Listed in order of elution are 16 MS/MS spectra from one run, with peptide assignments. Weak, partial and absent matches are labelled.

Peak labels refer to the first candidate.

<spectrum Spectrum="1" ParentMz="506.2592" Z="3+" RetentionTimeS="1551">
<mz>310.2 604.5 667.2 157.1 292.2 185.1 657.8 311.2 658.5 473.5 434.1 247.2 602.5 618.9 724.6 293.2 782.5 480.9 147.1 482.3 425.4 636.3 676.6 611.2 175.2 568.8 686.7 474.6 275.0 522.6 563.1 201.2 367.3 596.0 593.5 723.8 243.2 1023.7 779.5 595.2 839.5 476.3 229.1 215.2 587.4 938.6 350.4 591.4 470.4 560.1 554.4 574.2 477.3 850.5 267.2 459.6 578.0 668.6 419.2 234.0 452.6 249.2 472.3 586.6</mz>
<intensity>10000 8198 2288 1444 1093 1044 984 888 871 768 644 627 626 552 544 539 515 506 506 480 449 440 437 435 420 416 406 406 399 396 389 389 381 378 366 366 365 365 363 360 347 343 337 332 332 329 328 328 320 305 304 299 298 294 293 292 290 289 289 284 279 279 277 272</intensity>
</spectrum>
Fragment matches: 147.1 y1 +K; 310.2 y2 +Y; 782.5 y6; 602.5 y9++ +HK[Carbamidomethyl]V; 185.1 b2 +AL; 636.3 b5 +EHK[Carbamidomethyl]; 850.5 b7 +VD; 604.5 b10++ +LED; 292.2 y2-H2O; 657.8 y10-H2O++; 157.1 a2; 667.2 y10++ or y5
Best match: ALEHK[Carbamidomethyl]VDLEDYK [40%]; alternatively ALEH[Carbamidomethyl]KVDLEDYK [15%]; alternatively ALEHKVDLED[Carbamidomethyl]YK [5%]

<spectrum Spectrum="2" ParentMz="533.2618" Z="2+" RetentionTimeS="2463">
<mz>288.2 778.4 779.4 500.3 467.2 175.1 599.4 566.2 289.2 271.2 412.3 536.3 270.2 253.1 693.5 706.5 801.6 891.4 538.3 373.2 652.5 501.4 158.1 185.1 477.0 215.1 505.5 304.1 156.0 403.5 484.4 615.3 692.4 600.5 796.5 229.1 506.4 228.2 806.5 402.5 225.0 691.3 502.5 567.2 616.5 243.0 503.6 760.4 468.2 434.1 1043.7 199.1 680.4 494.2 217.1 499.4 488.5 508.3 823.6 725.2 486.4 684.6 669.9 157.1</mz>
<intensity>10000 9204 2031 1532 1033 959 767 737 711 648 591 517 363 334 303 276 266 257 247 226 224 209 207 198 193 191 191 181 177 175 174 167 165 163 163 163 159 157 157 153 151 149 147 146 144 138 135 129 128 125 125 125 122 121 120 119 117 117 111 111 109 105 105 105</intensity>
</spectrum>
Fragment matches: nothing assigned
Best match: unidentified

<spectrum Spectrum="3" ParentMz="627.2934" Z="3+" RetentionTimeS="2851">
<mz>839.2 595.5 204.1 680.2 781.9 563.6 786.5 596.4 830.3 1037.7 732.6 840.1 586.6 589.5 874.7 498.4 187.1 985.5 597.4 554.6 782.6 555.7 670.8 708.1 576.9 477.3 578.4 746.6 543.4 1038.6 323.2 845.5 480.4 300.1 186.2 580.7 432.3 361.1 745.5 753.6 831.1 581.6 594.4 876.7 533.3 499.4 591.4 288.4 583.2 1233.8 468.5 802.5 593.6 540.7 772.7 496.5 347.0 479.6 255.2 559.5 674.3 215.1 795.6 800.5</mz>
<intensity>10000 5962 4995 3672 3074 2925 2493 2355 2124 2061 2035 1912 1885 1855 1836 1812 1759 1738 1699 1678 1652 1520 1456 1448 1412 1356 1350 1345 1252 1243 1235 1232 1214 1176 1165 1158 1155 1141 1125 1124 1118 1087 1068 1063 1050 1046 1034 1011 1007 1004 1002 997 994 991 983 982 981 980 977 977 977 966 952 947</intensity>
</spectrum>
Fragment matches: 204.1 y2 +GK; 595.5 y5 +EFD; 732.6 y6 +H; 845.5 y7 +L; 680.2 y11++; 753.6 y12++ +F; 708.1 b12++; 839.2 b14++ +FD; 578.4 y5-NH3; 186.2 b2-NH3 or y2-H2O; 596.4 y5 isotope
Best match: N[Deamidated]SDGFFTHKLHEFDGK [90%]
Bond coverage: 7 of 15

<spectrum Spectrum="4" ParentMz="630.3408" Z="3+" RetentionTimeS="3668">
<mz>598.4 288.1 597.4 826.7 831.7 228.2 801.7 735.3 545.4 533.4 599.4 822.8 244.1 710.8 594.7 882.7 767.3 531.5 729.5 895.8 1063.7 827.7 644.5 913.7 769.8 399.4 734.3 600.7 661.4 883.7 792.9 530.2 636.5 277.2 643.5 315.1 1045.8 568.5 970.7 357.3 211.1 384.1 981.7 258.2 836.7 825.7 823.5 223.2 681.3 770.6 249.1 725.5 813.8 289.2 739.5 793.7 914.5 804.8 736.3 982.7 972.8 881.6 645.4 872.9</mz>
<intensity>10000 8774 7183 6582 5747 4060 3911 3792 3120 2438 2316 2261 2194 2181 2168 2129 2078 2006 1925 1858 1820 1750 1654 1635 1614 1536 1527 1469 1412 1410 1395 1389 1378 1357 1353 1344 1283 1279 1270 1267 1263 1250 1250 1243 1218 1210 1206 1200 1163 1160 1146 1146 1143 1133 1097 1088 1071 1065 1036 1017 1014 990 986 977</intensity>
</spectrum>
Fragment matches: 288.1 y2 +LR; 545.4 y4 +QE; 729.5 y6 +LA; 826.7 y7 +P; 913.7 y8 +S; 710.8 y12++; 767.3 y13++ +L; 831.7 y14++ +E; 895.8 y15++ +Q; 597.4 y15+++; 228.2 b2 +VQ; 357.3 b3 +E; 598.4 b5 +LQ; 735.3 b6 +D[Cation:Na]; 1063.7 b9 +KLS; 801.7 b14++; 599.4 b5 isotope; 736.3 b6 isotope; 827.7 y7 isotope; 914.5 y8 isotope
Best match: VQELQDKLSPLAQELR with a sodium ion in place of a proton (+21.982 Da) (unlocalised) [90%]

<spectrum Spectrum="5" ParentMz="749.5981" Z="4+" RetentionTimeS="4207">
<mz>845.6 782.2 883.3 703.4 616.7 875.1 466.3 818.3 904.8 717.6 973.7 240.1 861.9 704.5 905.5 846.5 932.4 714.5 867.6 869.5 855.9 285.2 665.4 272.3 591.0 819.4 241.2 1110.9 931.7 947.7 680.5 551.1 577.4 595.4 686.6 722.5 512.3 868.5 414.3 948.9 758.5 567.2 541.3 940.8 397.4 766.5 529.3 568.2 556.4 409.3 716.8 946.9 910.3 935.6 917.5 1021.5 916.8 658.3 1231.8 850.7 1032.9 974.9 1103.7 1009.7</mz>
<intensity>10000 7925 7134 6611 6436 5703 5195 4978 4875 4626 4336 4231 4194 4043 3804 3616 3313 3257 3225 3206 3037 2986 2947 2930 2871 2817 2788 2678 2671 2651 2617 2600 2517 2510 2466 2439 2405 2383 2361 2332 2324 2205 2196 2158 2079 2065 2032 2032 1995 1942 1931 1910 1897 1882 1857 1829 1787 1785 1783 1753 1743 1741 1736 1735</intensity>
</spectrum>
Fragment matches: 466.3 y4; 595.4 y5 +E; 845.6 y7 +LH; 973.7 y8 +K; 1110.9 y9 +H; 782.2 y13++; 883.3 y15++ +SD; 940.8 y16++ +N[Deamidated]; 861.9 y21+++; 904.8 y22+++ +E; 285.2 b3 +GNL; 414.3 b4 +E; 529.3 b5 +D; 1231.8 b10; 616.7 b10++; 717.6 b12++ +SD; 577.4 y5-H2O; 1009.7 y17-H2O++; 512.3 b5-NH3; 658.3 b6-H2O; 931.7 b23+++ or y16-H2O++; 846.5 y7 isotope
Best match: GNLEDFFHRN[Deamidated]SDGFFTHKLHEFDGK [75%]

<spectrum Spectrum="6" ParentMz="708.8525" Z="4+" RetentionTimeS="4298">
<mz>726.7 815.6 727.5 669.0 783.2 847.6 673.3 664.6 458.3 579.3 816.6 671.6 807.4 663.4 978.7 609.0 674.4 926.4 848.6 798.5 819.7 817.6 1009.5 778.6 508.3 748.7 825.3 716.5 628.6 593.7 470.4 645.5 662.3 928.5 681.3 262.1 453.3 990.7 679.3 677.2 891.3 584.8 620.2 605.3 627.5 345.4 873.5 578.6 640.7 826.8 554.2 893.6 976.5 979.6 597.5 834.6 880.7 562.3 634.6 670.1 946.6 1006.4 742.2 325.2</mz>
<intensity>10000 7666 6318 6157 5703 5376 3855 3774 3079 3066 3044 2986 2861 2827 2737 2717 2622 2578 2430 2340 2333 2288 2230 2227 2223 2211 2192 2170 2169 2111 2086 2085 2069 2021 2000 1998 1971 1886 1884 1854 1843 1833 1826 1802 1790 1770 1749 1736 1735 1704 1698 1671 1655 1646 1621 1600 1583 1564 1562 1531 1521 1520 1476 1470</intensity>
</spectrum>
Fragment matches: 578.6 y4; 778.6 y6 +TV; 726.7 y13++; 1009.5 y17++; 716.5 b6; 815.6 b7 +V; 978.7 b8 +Y; 634.6 b10++ +C[Carbamidomethyl]E; 748.7 b12++ +ID; 946.6 y7-H2O; 798.5 b7-NH3; 816.6 b7 isotope; 979.6 b8 isotope
Best match: AKQQFLVYC[Carbamidomethyl]EIDGSGN[Deamidated]GWTVFQKR [70%]; alternatively AKQQFLVYC[Carbamidomethyl]EIDGSGNGWTVFQKR via the M+1 peak [15%]

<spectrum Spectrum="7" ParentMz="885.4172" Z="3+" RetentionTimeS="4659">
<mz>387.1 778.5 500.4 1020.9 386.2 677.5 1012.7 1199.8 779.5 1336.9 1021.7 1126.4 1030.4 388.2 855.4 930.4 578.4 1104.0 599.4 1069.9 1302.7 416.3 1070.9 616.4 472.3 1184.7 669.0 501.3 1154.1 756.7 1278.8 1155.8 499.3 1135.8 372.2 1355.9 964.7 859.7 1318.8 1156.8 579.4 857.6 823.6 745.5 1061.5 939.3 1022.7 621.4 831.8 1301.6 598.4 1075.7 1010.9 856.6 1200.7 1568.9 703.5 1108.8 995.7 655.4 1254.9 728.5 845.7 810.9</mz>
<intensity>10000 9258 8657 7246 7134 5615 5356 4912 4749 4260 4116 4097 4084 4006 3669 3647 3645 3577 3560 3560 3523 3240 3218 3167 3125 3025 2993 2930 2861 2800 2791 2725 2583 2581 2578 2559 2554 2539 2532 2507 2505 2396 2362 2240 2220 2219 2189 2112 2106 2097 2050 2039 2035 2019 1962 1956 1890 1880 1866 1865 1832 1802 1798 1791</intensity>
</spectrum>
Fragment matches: 578.4 y4; 677.5 y5 +V; 778.5 y6 +T; 964.7 y7 +W; 1135.8 y9 +NG; 669.0 y12++ +GSG; 1069.9 y18++; 1126.4 y19++ +L; 1199.8 y20++ +F; 616.4 b5; 939.3 b16++; 1254.9 y21-H2O++; 499.3 b4-H2O; 500.4 b4-NH3; 598.4 b5-H2O; 599.4 b5-NH3; 1301.6 b10-NH3; 1318.8 b10 or y12-H2O; 501.3 b4-NH3 isotope
Best match: QQFLVYC[Carbamidomethyl]EIDGSGNGWTVFQKR with a sodium ion in place of a proton (+21.982 Da) (unlocalised) [90%]

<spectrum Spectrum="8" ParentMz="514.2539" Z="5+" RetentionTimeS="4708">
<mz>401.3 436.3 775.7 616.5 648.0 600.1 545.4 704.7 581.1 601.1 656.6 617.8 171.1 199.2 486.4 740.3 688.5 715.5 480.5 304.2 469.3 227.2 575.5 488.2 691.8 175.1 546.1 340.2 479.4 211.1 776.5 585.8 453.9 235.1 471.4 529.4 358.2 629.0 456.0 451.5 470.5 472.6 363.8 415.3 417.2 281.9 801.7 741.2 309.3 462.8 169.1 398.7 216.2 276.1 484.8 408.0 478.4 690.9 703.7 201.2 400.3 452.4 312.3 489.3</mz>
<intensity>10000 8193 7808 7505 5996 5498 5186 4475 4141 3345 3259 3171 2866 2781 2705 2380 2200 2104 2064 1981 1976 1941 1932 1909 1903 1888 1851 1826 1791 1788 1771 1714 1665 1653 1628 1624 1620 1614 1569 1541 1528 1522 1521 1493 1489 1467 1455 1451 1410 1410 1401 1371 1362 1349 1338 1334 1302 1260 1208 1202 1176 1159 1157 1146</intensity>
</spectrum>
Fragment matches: 175.1 y1 +R; 304.2 y2 +E; 401.3 y3 +P; 529.4 y4 +K; 616.5 y5 +S; 715.5 y6 +V; 436.3 y8++ +GV; 581.1 y11++ +AAF; 171.1 b2 +VA; 648.0 b11++; 704.7 b12++ +L; 775.7 b14++ +AA
Best match: VANILHDDC[Carbamidomethyl]AFLAAFGVVSKPER with a calcium ion in place of two protons (+37.947 Da); the site is not settled [90%]

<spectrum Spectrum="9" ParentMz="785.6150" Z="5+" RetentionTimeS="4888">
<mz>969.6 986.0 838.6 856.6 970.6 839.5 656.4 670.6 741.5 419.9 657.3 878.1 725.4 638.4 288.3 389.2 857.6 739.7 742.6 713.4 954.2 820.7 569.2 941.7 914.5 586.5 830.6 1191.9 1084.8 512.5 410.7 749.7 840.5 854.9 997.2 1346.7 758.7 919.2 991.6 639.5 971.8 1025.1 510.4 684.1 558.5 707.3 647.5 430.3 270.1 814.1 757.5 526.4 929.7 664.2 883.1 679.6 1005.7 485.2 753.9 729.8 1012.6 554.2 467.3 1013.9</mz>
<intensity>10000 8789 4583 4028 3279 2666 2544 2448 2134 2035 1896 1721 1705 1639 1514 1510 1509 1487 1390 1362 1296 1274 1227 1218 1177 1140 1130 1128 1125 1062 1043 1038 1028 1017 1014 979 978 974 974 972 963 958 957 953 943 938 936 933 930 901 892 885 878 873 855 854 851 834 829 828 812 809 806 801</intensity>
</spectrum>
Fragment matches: 288.3 y2 +LR; 389.2 y3 +T; 526.4 y4 +H; 670.6 y6 +SG; 914.5 y8 +ED; 1346.7 y12; 512.5 b5; 656.4 b7 +GS; 856.6 b9 +IS; 969.6 b10 +I; 986.0 b19++; 638.4 b7-H2O; 838.6 b9-H2O; 857.6 b9 isotope; 970.6 b10 isotope
Best match: RQGGLGSISIPLLADLNHQISKDYGVYLEDSGHTLR via the M+1 peak [90%]
Bond coverage: 11 of 35

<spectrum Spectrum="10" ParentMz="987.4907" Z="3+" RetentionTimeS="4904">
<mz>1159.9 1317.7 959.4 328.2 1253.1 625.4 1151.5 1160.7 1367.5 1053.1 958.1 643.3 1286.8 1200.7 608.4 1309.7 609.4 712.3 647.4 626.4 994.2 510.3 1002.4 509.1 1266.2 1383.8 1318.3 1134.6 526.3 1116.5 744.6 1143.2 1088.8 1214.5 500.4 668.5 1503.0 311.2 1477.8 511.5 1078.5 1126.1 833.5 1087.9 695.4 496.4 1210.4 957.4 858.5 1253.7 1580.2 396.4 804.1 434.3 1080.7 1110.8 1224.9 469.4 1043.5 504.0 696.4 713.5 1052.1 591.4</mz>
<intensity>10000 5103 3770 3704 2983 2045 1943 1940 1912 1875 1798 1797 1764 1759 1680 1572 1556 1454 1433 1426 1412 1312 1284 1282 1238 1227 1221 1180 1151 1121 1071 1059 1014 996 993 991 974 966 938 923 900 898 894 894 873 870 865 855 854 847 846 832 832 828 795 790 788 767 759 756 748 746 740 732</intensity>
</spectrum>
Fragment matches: 1087.9 y8; 1200.7 y9 +I; 958.1 y15++; 744.6 y18+++ +QTS; 1159.9 y19++ +S; 1253.1 y21++ +SV; 328.2 b3 +NNV; 643.3 b6 +ESV; 959.4 b9 +SQT; 311.2 b3-NH3; 526.3 b5-H2O; 712.3 b7-H2O; 858.5 y6 or b8; 1116.5 b11-NH3 or y18++; 713.5 b7-H2O isotope
Best match: NNVESVSQTSSSTFEYITQLK[Carbamidomethyl]NIWK [30%]

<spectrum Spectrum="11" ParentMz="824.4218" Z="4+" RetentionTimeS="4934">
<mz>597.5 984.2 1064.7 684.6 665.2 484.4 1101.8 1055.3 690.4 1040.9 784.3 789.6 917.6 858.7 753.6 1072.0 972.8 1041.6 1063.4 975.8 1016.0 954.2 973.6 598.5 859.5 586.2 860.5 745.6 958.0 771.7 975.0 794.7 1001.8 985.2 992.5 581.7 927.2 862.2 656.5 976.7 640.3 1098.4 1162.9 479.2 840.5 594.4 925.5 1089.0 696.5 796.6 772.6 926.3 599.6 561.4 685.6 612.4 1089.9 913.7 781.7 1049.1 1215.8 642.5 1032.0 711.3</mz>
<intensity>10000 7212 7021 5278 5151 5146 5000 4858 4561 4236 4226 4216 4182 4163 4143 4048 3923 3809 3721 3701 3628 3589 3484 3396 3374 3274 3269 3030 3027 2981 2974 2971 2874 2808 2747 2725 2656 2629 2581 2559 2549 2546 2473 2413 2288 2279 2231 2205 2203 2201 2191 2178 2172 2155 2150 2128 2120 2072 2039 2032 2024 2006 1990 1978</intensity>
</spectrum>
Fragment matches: 484.4 y4; 612.4 y5 +Q; 913.7 y8 +ETA; 1041.6 y9 +Q; 984.2 y17++; 1040.9 y18++ +L; 597.5 b5; 684.6 b6 +S; 771.7 b7 +S; 858.7 b8 +S; 972.8 b9 +N; 1101.8 b10 +E; 1215.8 b11 +N; 665.2 b12++ +L; 594.4 y5-H2O; 753.6 b7-H2O; 598.5 b5 isotope; 685.6 b6 isotope
Best match: IRTIISSSNENLVQNLKETLQETAQETVN, carrying a sodium ion in place of a proton (+21.982 Da) at an undetermined site [90%]

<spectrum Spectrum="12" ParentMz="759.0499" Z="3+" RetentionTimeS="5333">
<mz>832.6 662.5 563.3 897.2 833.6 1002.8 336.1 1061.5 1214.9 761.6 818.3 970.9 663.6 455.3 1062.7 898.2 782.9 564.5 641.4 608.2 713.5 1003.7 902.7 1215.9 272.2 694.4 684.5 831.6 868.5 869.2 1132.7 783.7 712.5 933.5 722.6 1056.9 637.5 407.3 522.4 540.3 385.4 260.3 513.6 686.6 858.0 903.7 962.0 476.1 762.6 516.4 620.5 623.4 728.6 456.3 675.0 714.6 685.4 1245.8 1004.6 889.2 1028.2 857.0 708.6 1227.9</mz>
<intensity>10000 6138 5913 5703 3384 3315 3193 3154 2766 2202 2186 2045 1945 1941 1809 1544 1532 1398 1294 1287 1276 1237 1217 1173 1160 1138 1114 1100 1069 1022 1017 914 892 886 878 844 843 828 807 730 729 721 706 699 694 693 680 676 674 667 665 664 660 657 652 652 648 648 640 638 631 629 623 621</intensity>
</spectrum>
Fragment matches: nothing assigned
Best match: unassigned

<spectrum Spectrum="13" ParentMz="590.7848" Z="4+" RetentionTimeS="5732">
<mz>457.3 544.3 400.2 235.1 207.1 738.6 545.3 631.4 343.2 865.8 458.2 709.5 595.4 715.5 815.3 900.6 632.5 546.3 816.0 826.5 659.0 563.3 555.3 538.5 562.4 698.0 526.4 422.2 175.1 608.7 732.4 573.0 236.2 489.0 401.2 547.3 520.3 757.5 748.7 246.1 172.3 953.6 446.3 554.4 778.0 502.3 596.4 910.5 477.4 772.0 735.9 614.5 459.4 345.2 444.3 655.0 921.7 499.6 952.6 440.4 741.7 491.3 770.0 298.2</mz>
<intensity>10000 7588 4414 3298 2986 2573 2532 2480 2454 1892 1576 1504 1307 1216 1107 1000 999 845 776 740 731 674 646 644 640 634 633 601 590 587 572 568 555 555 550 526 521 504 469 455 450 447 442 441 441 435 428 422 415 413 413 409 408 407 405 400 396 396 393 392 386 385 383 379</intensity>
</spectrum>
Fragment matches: 175.1 y1 +R; 246.1 y2 +A; 343.2 y3 +P; 400.2 y4 +G; 457.3 y5 +G; 544.3 y6 +S; 631.4 y7 +S; 732.4 y8 +T; 715.5 y14++; 772.0 y15++ +L; 235.1 b2 +FS; 738.6 b14++; 865.8 b16++ +D[Cation:Ca]T; 207.1 a2; 815.3 y16++ or b15++; 401.2 y4 isotope; 458.2 y5 isotope; 545.3 y6 isotope; 632.5 y7 isotope
Best match: FSGNLLVSLLGTWSDTSSGGPAR + a calcium ion in place of two protons (+37.947 Da) (site open) [90%]

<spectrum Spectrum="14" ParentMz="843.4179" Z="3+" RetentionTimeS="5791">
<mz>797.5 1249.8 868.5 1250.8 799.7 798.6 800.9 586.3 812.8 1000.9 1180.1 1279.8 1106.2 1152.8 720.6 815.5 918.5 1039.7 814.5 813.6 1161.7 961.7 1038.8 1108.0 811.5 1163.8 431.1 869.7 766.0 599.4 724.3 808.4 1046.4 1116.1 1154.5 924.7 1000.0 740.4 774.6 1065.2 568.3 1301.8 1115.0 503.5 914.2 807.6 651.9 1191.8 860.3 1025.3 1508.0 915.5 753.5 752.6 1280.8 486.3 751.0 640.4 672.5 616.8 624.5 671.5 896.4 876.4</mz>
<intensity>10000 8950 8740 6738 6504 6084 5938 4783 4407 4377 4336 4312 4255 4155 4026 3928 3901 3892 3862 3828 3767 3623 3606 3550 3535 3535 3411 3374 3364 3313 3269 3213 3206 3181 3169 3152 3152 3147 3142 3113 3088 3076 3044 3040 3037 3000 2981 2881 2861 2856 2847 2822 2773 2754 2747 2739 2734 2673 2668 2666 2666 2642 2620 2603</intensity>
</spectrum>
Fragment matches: 503.5 y5; 797.5 y7 +FF; 868.5 y8 +A; 1038.8 y10 +GL; 1152.8 y11 +N; 1249.8 y12 +P; 1000.9 y18++; 1115.0 y21++ +TGA; 811.5 b8; 924.7 b9 +L; 1279.8 b12 +EIL; 640.4 b12++; 774.6 b15++ +PNG; 896.4 a9; 616.8 y12-H2O++ or y12-NH3++; 798.6 y7 isotope; 869.7 y8 isotope; 1250.8 y12 isotope; 1280.8 b12 isotope
Best match: GIETGAEDLEILPNGLAFFSAGLR, carrying a potassium ion in place of a proton (+37.956 Da) at an undetermined site [40%]

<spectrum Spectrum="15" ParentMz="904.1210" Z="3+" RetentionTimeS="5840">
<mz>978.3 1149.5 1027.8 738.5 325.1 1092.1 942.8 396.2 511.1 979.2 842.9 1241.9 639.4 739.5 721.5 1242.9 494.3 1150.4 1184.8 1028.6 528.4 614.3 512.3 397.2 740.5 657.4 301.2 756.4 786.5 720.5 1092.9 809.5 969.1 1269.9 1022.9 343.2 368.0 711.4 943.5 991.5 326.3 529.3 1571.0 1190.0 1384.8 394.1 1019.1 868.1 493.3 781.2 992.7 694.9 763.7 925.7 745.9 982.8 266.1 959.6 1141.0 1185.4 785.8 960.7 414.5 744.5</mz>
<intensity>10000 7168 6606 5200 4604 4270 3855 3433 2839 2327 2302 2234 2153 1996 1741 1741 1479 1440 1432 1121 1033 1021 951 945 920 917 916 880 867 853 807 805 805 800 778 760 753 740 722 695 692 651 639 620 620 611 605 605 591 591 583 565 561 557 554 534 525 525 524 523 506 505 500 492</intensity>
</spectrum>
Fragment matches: 744.5 y7; 959.6 y9 +SQ; 1269.9 y11 +YF; 1384.8 y12 +D; 1571.0 y13 +W; 785.8 y13++; 942.8 y16++ +TVI; 978.3 y17++ +A; 1027.8 y18++ +V; 1149.5 y20++ +DQ; 1184.8 y21++ +A; 1241.9 y22++ +N; 343.2 b3 +EVN; 657.4 b6 +ADQ; 756.4 b7 +V; 721.5 b13++; 614.3 y6-NH3; 969.1 y17-H2O++; 325.1 b3-H2O; 396.2 b4-H2O; 511.1 b5-H2O; 639.4 b6-H2O; 738.5 b7-H2O; 809.5 b8-H2O; 397.2 b4-H2O isotope; 512.3 b5-H2O isotope; 739.5 b7-H2O isotope
Best match: EVNADQVATVIWDYFSQLGNNAKK [99%]
Bond coverage: 11 of 23
Peptide ends: one end was not made by the enzyme

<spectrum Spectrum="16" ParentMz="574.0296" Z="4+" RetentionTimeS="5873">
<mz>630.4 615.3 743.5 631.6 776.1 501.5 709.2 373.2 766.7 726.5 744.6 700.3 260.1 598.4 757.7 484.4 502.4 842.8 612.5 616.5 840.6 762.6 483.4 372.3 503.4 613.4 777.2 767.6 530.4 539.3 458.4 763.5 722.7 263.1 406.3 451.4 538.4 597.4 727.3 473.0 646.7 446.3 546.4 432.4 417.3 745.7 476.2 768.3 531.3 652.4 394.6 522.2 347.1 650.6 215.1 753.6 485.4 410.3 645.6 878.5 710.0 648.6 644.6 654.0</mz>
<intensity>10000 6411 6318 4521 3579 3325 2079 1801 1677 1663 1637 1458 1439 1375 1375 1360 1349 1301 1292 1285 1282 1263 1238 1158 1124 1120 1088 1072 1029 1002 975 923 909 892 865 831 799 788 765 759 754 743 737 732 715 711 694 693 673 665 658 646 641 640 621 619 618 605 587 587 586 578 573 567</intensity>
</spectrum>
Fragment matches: nothing assigned
Best match: unassigned

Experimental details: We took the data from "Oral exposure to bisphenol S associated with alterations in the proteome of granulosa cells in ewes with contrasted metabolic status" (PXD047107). The material is from Ovis aries. Experimental condition: strain: Ile-de-France; material: granulosa cells from preovulatory follicles; fraction: gel band 3. The digesting enzyme was trypsin. Instrument for these spectra: LTQ Orbitrap Velos. Fragment masses are of low resolution, good to about 0.5 m/z.